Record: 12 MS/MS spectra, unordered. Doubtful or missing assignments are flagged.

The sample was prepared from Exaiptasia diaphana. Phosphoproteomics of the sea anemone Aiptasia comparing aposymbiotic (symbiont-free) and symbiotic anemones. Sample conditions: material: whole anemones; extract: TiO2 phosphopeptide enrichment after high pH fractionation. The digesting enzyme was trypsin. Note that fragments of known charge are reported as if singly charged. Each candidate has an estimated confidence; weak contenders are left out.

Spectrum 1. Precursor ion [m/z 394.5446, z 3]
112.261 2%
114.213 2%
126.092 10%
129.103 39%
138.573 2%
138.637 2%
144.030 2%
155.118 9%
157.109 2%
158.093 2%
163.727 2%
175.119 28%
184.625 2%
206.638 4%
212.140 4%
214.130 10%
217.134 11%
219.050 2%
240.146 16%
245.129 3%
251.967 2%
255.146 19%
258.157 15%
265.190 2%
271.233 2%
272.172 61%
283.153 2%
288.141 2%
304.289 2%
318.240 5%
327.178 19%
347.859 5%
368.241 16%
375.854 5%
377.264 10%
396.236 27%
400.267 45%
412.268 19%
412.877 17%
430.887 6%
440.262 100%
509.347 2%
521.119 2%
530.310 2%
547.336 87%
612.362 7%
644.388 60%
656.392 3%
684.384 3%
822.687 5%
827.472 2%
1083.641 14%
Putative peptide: RTS(ph)LPFKPR
How sure: 90%
Lower-ranked matches: RT(ph)SLPFKPR (5%)
Calculated mass: 1180.6118 Da | Explained intensity: 66% | From protein: Aminotransferase class V domain-containing protein (A0A913XQ07) | Species: Exaiptasia diaphana | Measured neutral mass: 1180.612 Da
Peak identities for the first candidate: {"y1": 175.119, "y2": 272.172, "y3": 400.267, "y4": 547.336, "y5": 644.388, "b2": 258.157, "y1-H2O": 157.109, "y1-NH3": 158.093, "y2-NH3": 255.146, "y4-NH3": 530.310, "b2-H2O": 240.146, "b3-H3PO4": 327.178, "b4-H3PO4": 440.262, "b6-H3PO4": 684.384, "PF-CO internal": 217.134, "PF internal": 245.129}

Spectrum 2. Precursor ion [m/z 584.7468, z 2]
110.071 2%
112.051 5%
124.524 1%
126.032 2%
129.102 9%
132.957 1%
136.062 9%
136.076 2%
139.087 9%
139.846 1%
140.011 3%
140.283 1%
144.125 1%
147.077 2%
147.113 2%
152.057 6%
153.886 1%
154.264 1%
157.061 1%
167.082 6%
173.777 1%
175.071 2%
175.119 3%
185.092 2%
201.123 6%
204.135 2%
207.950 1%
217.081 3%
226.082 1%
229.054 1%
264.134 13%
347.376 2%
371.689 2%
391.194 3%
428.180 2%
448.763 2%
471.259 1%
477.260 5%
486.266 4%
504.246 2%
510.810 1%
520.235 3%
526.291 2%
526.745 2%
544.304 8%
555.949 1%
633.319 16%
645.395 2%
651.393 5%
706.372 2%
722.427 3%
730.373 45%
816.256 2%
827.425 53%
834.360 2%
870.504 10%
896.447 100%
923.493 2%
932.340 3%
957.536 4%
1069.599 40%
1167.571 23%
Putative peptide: SSS(ph)PPLESER
How sure: 95%
Calculated mass: 1167.4809 Da | Explained intensity: 51% | From protein: C2H2-type domain-containing protein (A0A913XCJ4) | Species: Exaiptasia diaphana | Measured neutral mass: 1167.479 Da
Peak identities: {"y1": 175.119, "y3": 391.194, "y4": 520.235, "y5": 633.319, "y6": 730.373, "y7": 827.425, "b2": 175.071, "y8-H3PO4": 896.447, "b2-H2O": 157.061, "a2": 147.077, "ES internal": 217.081}

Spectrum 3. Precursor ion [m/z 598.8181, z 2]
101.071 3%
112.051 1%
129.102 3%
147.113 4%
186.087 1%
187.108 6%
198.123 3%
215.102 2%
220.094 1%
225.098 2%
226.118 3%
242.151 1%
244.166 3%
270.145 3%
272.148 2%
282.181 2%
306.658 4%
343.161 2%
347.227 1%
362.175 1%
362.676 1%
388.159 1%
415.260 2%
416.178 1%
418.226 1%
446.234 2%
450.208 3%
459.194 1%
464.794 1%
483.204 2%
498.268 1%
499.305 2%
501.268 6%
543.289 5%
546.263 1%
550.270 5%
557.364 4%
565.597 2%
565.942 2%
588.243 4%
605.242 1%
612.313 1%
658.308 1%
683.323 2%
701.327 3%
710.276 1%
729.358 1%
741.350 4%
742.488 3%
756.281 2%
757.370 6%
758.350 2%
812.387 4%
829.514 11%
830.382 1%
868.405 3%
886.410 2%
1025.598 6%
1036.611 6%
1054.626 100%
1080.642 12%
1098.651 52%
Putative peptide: TS(ph)VSGKPLSLK
How sure: 80%
Lower-ranked matches: T(ph)SVSGKPLSLK (5%)
Measured neutral mass: 1195.622 Da
Peak identities for the first candidate: {"y1": 147.113, "y3": 347.227, "y5": 557.364, "y7": 742.488, "y8": 829.514, "y8++": 415.260, "y9++": 464.794, "y1-H2O": 129.102, "y10-H3PO4++": 499.305, "b3-H3PO4": 270.145}

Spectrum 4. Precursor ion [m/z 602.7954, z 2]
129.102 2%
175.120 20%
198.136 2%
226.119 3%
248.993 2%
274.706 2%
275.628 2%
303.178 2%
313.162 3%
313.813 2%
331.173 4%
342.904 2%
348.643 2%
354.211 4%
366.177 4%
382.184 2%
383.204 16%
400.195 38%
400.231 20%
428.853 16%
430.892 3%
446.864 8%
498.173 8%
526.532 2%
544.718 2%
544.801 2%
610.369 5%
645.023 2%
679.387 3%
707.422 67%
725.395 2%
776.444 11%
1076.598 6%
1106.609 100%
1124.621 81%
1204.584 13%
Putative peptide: SSRS(ph)PPIPQR
How sure: 99%
Calculated mass: 1203.5761 Da | Explained intensity: 46% | From protein: SH2 domain-containing protein (A0A913XZP2) | Species: Exaiptasia diaphana | Measured neutral mass: 1203.576 Da
Peak identities: {"y1": 175.120, "y2": 303.178, "y3": 400.231, "y5": 610.369, "y6": 707.422, "y6++": 354.211, "b3": 331.173, "b4": 498.173, "y3-NH3": 383.204, "y7-H3PO4": 776.444, "b3-H2O": 313.162, "b4-H3PO4": 400.195, "p": 1204.584, "PQ internal": 226.119}

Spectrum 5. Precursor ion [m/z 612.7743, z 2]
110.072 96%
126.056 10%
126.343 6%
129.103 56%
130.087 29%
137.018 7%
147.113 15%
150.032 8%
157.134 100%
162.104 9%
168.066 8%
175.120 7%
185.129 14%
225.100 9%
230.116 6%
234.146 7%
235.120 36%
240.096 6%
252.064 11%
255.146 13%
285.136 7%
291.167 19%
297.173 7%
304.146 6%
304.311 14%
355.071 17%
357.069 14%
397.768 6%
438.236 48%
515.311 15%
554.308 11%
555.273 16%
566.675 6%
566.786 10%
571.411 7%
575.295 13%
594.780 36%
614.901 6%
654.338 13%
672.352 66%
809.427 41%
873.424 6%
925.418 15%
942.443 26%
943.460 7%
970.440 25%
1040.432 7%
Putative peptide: AISNS(ph)PHFGSK
How sure: 55%
Lower-ranked matches: AIS(ph)NSPHFGSK (45%)
From protein: PH domain-containing protein (A0A913Y751) | Species: Exaiptasia diaphana | Measured neutral mass: 1223.534 Da
Peak identities for the first candidate: {"y1": 147.113, "y2": 234.146, "y3": 291.167, "y4": 438.236, "y5": 575.295, "y6": 672.352, "y9": 1040.432, "b2": 185.129, "y1-H2O": 129.103, "y1-NH3": 130.087, "y6-H2O": 654.338, "y9-H3PO4": 942.443, "a2": 157.134, "PH internal": 235.120, "HF internal": 285.136, "imm(H)": 110.072, "y9-H3PO4 isotope": 943.460}

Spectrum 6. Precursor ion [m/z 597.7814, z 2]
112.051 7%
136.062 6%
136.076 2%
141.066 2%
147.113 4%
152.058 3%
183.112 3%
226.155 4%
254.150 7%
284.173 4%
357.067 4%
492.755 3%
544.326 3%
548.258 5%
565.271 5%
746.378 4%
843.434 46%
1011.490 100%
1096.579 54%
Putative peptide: IS(ph)APSDFLHK
How sure: 99%
Calculated mass: 1193.5482 Da | Explained intensity: 27% | From protein: mitogen-activated protein kinase kinase kinase (A0A913WQJ9) | Species: Exaiptasia diaphana | Measured neutral mass: 1193.548 Da
Peak identities: {"y1": 147.113, "y2": 284.173, "y4": 544.326, "y6": 746.378, "y7": 843.434, "b2-H3PO4": 183.112, "b3-H3PO4": 254.150}

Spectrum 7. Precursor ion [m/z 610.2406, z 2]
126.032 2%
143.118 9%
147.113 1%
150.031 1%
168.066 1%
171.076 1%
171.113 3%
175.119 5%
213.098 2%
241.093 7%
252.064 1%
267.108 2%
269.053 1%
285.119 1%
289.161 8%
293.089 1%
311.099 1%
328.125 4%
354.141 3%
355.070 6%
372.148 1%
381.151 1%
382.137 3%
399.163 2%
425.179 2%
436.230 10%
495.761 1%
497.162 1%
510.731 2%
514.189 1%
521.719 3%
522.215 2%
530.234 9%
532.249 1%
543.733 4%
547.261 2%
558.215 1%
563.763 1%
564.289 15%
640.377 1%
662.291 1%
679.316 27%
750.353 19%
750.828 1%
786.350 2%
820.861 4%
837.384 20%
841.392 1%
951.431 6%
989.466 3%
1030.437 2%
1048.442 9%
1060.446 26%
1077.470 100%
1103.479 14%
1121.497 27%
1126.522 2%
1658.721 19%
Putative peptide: TS(ph)NSADQFNR
How sure: 90%
Lower-ranked matches: T(ph)SNSADQFNR (10%)
Calculated mass: 1218.4666 Da | Explained intensity: 30% | From protein: Ephrin RBD domain-containing protein (A0A913WQ94) | Species: Exaiptasia diaphana | Measured neutral mass: 1218.467 Da
Peak identities for the first candidate: {"y1": 175.119, "y2": 289.161, "y3": 436.230, "y4": 564.289, "y5": 679.316, "y6": 750.353, "y7": 837.384, "y8": 951.431, "b2": 269.053, "y4-NH3": 547.261, "y5-NH3": 662.291, "y9-H3PO4++": 510.731, "b2-H3PO4": 171.076, "b3-H3PO4": 285.119, "b4-H3PO4": 372.148, "b6-H3PO4": 558.215}

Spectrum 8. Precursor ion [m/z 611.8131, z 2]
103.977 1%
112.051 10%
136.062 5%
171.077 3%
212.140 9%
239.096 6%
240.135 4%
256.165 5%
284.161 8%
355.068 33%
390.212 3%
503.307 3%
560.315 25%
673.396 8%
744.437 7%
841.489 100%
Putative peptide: TS(ph)LPALGIQSR
How sure: 65%
Lower-ranked matches: T(ph)SLPALGIQSR (30%)
From protein: Phosphodiesterase (A0A913XXH7) | Species: Exaiptasia diaphana | Measured neutral mass: 1221.612 Da
Peak identities for the first candidate: {"y3": 390.212, "y5": 560.315, "y6": 673.396, "y7": 744.437, "y8": 841.489, "b2-H3PO4": 171.077, "b3-H3PO4": 284.161}

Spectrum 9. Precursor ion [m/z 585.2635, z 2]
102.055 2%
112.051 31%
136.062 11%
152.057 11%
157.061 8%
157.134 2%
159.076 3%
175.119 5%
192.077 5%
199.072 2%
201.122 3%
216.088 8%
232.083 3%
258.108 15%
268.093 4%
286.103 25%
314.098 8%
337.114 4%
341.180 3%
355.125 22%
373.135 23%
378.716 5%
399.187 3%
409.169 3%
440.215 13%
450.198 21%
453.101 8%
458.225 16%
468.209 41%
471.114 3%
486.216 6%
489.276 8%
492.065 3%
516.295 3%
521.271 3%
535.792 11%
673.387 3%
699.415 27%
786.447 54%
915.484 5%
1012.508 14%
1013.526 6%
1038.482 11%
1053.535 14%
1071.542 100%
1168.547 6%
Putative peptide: S(ph)SESLPSNIR
How sure: 60%
Lower-ranked matches: SS(ph)ESLPSNIR (40%)
From protein: Transmembrane protein 163 (A0A913YXG8) | Species: Exaiptasia diaphana | Measured neutral mass: 1168.512 Da
Peak identities for the first candidate: {"y1": 175.119, "y4": 489.276, "y6": 699.415, "y7": 786.447, "y8": 915.484, "b4": 471.114, "b2-H3PO4": 157.061, "b3-H3PO4": 286.103, "b4-H3PO4": 373.135, "b4-H2O": 453.101, "b5-H3PO4": 486.216, "imm(E)": 102.055}

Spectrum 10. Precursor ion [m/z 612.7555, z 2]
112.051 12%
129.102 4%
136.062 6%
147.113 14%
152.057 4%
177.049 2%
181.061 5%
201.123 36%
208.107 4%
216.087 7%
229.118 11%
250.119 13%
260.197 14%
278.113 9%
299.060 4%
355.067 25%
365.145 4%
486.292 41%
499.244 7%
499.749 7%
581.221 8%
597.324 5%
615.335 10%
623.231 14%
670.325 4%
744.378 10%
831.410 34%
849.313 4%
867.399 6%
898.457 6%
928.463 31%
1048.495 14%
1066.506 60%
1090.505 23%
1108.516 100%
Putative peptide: (ac)-SS(ph)PSEEPELK
How sure: 95%
Lower-ranked matches: (ac)-S(ph)SPSEEPELK (5%)
Calculated mass: 1223.4959 Da | Explained intensity: 32% | Measured neutral mass: 1223.496 Da
Peak identities for the first candidate: {"y1": 147.113, "y2": 260.197, "y4": 486.292, "y5": 615.335, "y6": 744.378, "y7": 831.410, "y8": 928.463, "y1-H2O": 129.102, "y5-H2O": 597.324, "y9-H3PO4++": 499.244, "y9-H3PO4++ isotope": 499.749}

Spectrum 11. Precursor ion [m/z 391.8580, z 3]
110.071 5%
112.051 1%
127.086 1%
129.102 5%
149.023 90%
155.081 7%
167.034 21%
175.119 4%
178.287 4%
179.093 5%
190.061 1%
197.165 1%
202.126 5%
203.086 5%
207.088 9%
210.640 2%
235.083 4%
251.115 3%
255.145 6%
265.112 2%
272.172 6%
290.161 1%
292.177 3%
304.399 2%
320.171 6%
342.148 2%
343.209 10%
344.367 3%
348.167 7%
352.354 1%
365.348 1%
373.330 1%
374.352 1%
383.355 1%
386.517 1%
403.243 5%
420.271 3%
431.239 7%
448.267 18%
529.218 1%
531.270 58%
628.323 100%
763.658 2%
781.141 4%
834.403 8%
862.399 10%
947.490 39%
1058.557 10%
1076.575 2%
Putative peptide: KLS(ph)HPGMAPR
How sure: 99%
Calculated mass: 1172.5526 Da | Explained intensity: 55% | From protein: Protein kinase C (A0A913WPP8) | Species: Exaiptasia diaphana | Measured neutral mass: 1172.552 Da
Peak identities: {"y1": 175.119, "y2": 272.172, "y3": 343.209, "y5": 531.270, "y6": 628.323, "y2-NH3": 255.145, "y8-H3PO4": 834.403, "y9-H3PO4": 947.490, "b4-H3PO4": 448.267, "b4-NH3": 529.218, "b4-NH3++": 265.112, "b6-NH3++": 342.148, "PG-CO internal": 127.086, "PG internal": 155.081, "MA internal": 203.086, "imm(H)": 110.071}

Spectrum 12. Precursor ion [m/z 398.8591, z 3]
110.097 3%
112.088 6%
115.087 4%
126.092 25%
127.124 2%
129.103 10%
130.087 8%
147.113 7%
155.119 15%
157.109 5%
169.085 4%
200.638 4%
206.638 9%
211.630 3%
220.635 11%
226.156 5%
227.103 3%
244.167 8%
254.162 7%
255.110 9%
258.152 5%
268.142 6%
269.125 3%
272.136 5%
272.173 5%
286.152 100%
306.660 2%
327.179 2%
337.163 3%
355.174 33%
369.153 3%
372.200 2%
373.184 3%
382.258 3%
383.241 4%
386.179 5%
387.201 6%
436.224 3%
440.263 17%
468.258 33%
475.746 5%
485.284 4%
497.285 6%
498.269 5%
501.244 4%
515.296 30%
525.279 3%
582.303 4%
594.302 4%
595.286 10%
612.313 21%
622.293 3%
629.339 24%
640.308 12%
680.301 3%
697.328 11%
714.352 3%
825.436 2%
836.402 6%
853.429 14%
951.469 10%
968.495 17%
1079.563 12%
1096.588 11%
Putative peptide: RES(ph)LNDRPK
How sure: 99%
Calculated mass: 1193.5554 Da | Explained intensity: 60% | Measured neutral mass: 1193.555 Da
Peak identities: {"y1": 147.113, "y2": 244.167, "y3++": 200.638, "y4": 515.296, "y4++": 258.152, "y5": 629.339, "b2": 286.152, "y1-H2O": 129.103, "y1-NH3": 130.087, "y2-H2O": 226.156, "y3-H2O": 382.258, "y3-NH3": 383.241, "y4-H2O": 497.285, "y4-NH3": 498.269, "y5-NH3": 612.313, "y5-NH3++": 306.660, "b2-H2O": 268.142, "b2-NH3": 269.125, "b3-H3PO4": 355.174, "b4-H3PO4": 468.258, "b5-H3PO4": 582.303, "b6-H3PO4": 697.328, "b7-H3PO4": 853.429, "b8-H3PO4++": 475.746, "RP internal": 254.162, "DR internal": 272.136, "NDR internal": 386.179, "imm(R-NH3)": 112.088}